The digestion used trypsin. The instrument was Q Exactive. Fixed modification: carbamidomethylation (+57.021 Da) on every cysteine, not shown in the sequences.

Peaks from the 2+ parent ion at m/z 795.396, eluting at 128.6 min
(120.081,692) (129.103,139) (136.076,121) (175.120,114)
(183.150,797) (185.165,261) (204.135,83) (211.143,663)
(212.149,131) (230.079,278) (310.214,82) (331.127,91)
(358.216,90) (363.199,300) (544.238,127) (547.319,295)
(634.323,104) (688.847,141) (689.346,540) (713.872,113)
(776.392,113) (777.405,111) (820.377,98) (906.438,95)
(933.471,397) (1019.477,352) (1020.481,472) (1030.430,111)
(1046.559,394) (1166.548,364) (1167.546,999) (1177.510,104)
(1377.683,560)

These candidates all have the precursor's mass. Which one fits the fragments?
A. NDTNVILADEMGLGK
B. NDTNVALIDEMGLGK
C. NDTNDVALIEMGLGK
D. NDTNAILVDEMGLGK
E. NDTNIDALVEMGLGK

Answer: A, NDTNVILADEMGLGK.

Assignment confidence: confident
Matched peaks: y9 (933.47); y10 (1046.56); b2 (230.08); y1-18 (129.10); b5 (544.24); y6 (634.32); y8 (820.38); b3 (331.13); y2 (204.14)
Probably mixed in: VIPIFNENDAISTR, 2+, precursor 794.92. Ions: y1 (175.12); b3 (310.21); y3 (363.20); y5 (547.32); y7 (776.39); y9 (1019.48); y10 (1166.55)